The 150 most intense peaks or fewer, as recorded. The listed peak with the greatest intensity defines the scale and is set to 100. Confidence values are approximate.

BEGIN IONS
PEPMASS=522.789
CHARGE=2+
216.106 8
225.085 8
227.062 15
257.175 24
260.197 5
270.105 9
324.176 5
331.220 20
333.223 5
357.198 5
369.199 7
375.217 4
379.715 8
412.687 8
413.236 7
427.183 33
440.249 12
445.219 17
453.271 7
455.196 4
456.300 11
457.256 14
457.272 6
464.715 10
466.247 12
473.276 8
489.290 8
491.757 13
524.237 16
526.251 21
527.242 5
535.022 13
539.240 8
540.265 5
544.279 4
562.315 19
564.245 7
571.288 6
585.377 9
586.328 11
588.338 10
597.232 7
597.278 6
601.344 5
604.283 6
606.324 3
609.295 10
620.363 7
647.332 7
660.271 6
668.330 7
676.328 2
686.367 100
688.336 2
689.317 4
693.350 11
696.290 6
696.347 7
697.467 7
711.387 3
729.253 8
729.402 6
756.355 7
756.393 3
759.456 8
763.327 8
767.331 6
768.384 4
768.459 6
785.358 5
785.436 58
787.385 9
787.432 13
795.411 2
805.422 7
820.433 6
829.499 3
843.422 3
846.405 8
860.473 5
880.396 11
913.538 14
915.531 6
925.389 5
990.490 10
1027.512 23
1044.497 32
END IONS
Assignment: MKVPDVDIK
Estimated confidence: 98%
Alternative assignments: none found
Matched intensity: 30% | Bond coverage: 6 of 8 | Order taken from the database: P4-D5, I8-K9
Peaks accounted for:
260.20,y2
375.22,y3
686.37,y6
785.44,y7
913.54,y8
457.27,y8^2
571.29,b5
457.26,y4-NH3
331.22,a3
427.18,internal-PDVD
440.25,internal-KVPD
540.27,internal-PDVDI

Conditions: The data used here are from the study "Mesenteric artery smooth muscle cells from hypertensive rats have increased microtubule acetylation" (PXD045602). Taxon: Rattus norvegicus. Enzymatic digestion was performed using trypsin. Acquisition instrument: timsTOF Pro. Note that fragments of known charge are reported as if singly charged.